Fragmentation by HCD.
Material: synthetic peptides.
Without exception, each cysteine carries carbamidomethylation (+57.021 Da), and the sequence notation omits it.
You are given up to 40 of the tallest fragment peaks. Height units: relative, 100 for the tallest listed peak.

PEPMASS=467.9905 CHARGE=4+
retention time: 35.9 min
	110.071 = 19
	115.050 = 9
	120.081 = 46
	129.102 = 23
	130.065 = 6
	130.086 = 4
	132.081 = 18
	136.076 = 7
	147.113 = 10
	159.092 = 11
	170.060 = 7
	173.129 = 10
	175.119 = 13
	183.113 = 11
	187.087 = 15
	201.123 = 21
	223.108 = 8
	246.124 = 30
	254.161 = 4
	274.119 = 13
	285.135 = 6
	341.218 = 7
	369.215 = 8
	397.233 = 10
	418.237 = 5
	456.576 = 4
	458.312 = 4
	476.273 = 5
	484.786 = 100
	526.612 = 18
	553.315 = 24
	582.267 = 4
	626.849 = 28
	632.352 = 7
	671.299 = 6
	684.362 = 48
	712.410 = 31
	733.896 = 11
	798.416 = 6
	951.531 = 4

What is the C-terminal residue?
Arginine, symbol R.

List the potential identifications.
SWEVDFHPRQEALVR - confident, 99%

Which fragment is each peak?
175.119 [y1 +R] | 458.312 [y4 +ALV] | 484.786 [y8++] | 553.315 [y9++ +H] | 369.215 [y9+++] | 626.849 [y10++ +F] | 418.237 [y10+++] | 684.362 [y11++ +D] | 456.576 [y11+++] | 733.896 [y12++ +V] | 798.416 [y13++ +E] | 274.119 [b2 +SW] | 951.531 [y8-NH3] | 476.273 [y8-NH3++] | 246.124 [a2] | 254.161 [int. PR] | 285.135 [int. FH] | 110.071 [imm(H)] | 120.081 [imm(F)] | 159.092 [imm(W)]

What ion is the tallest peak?
At m/z 484.786 the ion is y8++, which denotes the last 8 residues (PRQEALVR), charge 2+.

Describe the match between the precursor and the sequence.
The m/z calculates to 467.9905, so the error is 0.0 ppm.